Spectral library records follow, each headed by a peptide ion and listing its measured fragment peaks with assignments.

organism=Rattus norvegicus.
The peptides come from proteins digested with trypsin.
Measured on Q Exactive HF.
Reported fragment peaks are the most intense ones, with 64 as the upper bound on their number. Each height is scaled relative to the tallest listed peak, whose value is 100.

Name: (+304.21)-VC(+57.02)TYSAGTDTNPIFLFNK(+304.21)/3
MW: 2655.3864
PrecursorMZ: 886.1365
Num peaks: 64
110.071 14
120.081 30 imm. F
136.076 13 imm. Y
183.149 39 int. PI-CO
211.144 22 int. PI
217.082 8 int. TD
230.170 10
233.165 10 int. IF-CO
233.180 8
261.159 7 int. IF
298.138 8
305.214 17 tag ion
323.225 16
358.213 18 int. PIF
388.288 14
404.283 18 b1
418.299 8
451.320 52 y1
490.293 8
564.313 11 b2
565.363 70 y2
637.364 11 a3
648.390 24
651.426 27
661.458 7
665.361 28 b3
677.404 7
708.401 18
712.432 100 y3
743.382 30
761.473 31
800.428 9 a4
810.414 10 b4-H2O
823.392 8
825.515 54 y4
828.425 61 b4
860.542 20
868.428 11
897.446 27 b5-H2O
915.456 58 b5
968.483 30 b6-H2O
972.584 75 y5
986.494 49 b6
1014.496 7
1043.515 40 b7
1077.531 10
1083.575 7
1094.549 11
1102.644 9
1144.562 28 b8
1182.722 31 y7
1241.578 12 b9-H2O
1259.589 25 b9
1324.618 16
1342.628 20 b10-H2O
1360.638 34 b10
1411.648 11
1438.653 13
1456.668 31 b11-H2O
1474.681 51 b11
1571.734 26 b12
1639.797 8
1667.791 8 b13-NH3
2326.150 8
Estimated confidence: 0.99

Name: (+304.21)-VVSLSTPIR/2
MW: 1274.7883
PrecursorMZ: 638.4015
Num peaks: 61
110.071 7
116.071 1
120.081 5
136.076 2
158.092 1 y1-NH3
175.119 12 y1
183.149 4
211.144 2
230.170 3
233.180 3
305.214 6 tag ion
323.225 4
348.257 3
368.229 10 y3-NH3
376.288 4 a1
385.256 4 y3
388.288 1
404.283 8 b1
418.298 1
440.283 2
451.320 3
469.278 1 y4-NH3
486.303 2 y4
503.351 5 b2
521.290 2
572.373 1 b3-H2O
573.335 2 y5
590.384 5 b3
633.390 2
634.371 2
685.458 1 b4-H2O
686.421 1 y6
703.468 3 b4
731.938 1
733.443 2
772.488 3 b5-H2O
773.453 5 y7
790.500 5 b5
847.520 1
867.975 1
872.520 10 y8
873.534 6 b6-H2O
891.547 4 b6
971.589 3
1025.604 1
1043.624 4
1046.635 4
1070.631 8
1074.643 5
1084.647 1
1096.654 1
1097.638 8
1101.650 11
1114.658 95
1118.671 100
1143.656 7
1146.666 6
1231.772 4
1257.786 3
1275.796 99 parent
1596.873 1
Estimated confidence: 0.99

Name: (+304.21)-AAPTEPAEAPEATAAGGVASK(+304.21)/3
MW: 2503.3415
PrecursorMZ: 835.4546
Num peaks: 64
141.102 4 int. AP-CO
169.097 9 int. AP
173.092 2 int. AT
199.107 5 int. PT
201.087 3 int. AE
226.118 2
227.102 19 int. EP
230.170 3
270.145 3 int. APT
298.139 48 int. EPA
305.214 3 tag ion
355.161 2
369.176 13 int. PAEA
371.190 2
376.251 9 b1
381.176 29
399.187 9 int. APTE
424.219 2
447.288 27 b2
451.319 22 y1
452.213 11
470.224 5 int. PEATA
513.265 2
523.251 4
537.348 2
538.351 37 y2
541.261 5 int. PEATAA
595.271 2 int. PAEAPE
608.386 3
609.388 54 y3
625.282 2 int. PTEPAE
627.378 3 b4-H2O
645.389 10 b4
655.304 3
696.319 4
708.457 11 y4
746.436 5 a5
749.346 3
756.420 9 b5-H2O
765.478 20 y5
767.356 3
773.429 5
774.431 100 b5
821.497 2
822.499 45 y6
871.483 8 b6
893.536 28 y7
942.520 20 b7
964.574 10 y8
1043.568 3 a8
1053.550 4 b8-H2O
1065.622 7 y9
1071.563 50 b8
1114.606 4 a9
1124.589 7 b9-H2O
1136.659 3 y10
1142.600 97 b9
1344.744 4 y12-H2O
1362.754 11 y12
1368.695 4 b11
1439.732 3 b12
1522.769 2 b13-H2O
1540.780 3 b13
1593.807 5 b14-H2O
Estimated confidence: 0.99

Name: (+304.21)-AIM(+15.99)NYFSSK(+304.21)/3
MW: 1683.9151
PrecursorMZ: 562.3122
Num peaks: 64
110.071 13
119.049 4
120.081 51 imm. F
136.076 96 imm. Y
159.092 2
175.119 5
198.087 2
207.113 3 int. FS-CO
230.170 9
233.092 5
233.180 4
235.108 2 int. FS
244.169 2
250.119 12
262.086 7 int. M(+15.99)N
283.144 4
305.214 11 tag ion
316.129 3
323.225 5
348.257 7 a1
375.710 4
376.251 34 b1
380.128 6
388.288 6
418.299 3
440.283 3
451.320 30 y1
461.341 7 a2
488.331 5
489.336 100 b2
517.366 2
520.341 2 y2-H2O
538.352 41 y2
540.289 3
572.373 13 b3-CH4SO
589.363 3
607.374 4 y3-H2O
624.382 4
625.384 80 y3
635.368 4
636.371 87 b3
641.393 2
658.421 3
671.450 2
686.416 33 b4-CH4SO
705.390 3
722.420 9 a4
749.412 3
750.414 76 b4
753.504 2
754.442 5 y4-H2O
772.452 42 y4
804.457 16
821.484 8
849.479 10 b5-CH4SO
868.455 4
885.482 8 a5
913.476 20 b5
951.525 3
962.506 2
963.501 2
1015.521 2
1122.634 5
1333.580 3
Estimated confidence: 0.99